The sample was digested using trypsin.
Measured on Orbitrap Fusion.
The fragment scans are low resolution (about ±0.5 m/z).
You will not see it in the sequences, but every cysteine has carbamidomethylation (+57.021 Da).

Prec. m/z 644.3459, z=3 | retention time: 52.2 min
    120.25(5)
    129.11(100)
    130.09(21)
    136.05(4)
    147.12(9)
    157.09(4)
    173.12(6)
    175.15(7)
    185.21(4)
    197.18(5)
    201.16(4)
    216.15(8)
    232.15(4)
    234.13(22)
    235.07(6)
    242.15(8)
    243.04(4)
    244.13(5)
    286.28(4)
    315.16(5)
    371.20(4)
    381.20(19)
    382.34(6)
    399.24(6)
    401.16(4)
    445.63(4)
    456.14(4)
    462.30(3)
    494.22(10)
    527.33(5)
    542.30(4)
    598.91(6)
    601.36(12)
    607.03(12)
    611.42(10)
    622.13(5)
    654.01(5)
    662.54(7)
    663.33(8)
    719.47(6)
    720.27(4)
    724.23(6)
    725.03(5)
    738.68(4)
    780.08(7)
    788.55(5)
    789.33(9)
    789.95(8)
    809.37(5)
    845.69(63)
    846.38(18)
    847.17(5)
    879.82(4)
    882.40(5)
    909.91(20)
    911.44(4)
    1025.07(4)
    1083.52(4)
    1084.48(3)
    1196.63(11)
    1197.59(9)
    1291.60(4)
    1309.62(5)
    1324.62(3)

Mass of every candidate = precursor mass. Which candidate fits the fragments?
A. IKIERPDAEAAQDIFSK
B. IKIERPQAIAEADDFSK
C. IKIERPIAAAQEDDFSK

(A)
Looking at matched b and y ions, we get 14 for A, 12 for B and 11 for C.

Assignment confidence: confident, 99%
Peak labels: 129.11 (y1-18), 147.12 (y1), 216.15 (y2-18), 234.13 (y2), 242.15 (b2), 381.20 (y3), 382.34 (y3 iso1), 462.30 (b8^2+), 494.22 (y4), 607.03 (y16^3+), 789.33 (y14^2+), 845.69 (y15^2+), 909.91 (y16^2+), 1291.60 (y12)